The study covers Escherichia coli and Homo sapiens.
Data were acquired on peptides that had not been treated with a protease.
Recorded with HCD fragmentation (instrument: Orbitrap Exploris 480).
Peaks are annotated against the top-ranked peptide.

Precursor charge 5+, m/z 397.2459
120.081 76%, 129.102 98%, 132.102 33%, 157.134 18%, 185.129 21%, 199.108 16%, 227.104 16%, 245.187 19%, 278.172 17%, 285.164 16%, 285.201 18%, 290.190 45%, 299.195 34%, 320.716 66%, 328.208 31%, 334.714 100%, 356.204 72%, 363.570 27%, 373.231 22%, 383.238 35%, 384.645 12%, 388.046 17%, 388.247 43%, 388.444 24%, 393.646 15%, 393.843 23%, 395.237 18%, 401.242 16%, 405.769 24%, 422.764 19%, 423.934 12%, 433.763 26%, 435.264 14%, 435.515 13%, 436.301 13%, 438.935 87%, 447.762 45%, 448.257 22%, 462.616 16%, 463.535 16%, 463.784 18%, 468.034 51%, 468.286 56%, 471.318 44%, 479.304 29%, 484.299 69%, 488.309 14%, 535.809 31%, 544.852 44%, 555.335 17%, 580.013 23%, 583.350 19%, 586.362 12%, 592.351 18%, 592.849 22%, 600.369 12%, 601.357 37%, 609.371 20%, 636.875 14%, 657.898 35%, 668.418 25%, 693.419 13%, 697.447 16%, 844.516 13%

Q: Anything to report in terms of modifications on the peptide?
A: No, none to report.

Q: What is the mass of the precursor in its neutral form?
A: Multiplying (m/z − 1.00728) by 5 gives a neutral mass of 1981.193 Da.

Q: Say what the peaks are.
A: 132.10 [y1 +I]; 245.19 [y2 +L]; 471.32 [y8++]; 544.85 [y9++ +F]; 363.57 [y9+++]; 609.37 [y10++ +E]; 657.90 [y11++ +P]; 438.94 [y11+++]; 693.42 [y12++ +A]; 462.62 [y12+++]; 285.16 [b3 +GRA]; 356.20 [b4 +A]; 484.30 [b5 +K]; 299.20 [b6++ +L]; 668.42 [b7 +A]; 334.71 [b7++]; 383.24 [b8++ +P]; 447.76 [b9++ +E]; 580.01 [b16+++]; 600.37 [y10-H2O++]; 290.19 [b6-H2O++]; 328.21 [a4]; 393.65 [p-H2O^5]; 393.84 [p-NH3^5]; 157.13 [int LA-CO]; 185.13 [int LA]; 199.11 [int PE-CO]; 227.10 [int PE]; 120.08 [imm F]

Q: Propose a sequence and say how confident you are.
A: GRAAKLAPEFAKRNVKLI
P(correct): 99%

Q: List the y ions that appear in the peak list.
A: y1, y2, y8, y9, y10, y11 and y12.

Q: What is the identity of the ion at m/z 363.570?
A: The peak at m/z 363.570 is assigned to y9+++, which represents the last 9 residues (FAKRNVKLI), charge 3+.

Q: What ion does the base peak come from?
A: m/z 334.714 corresponds to b7++, i.e. the first 7 residues (GRAAKLA), charge 2+.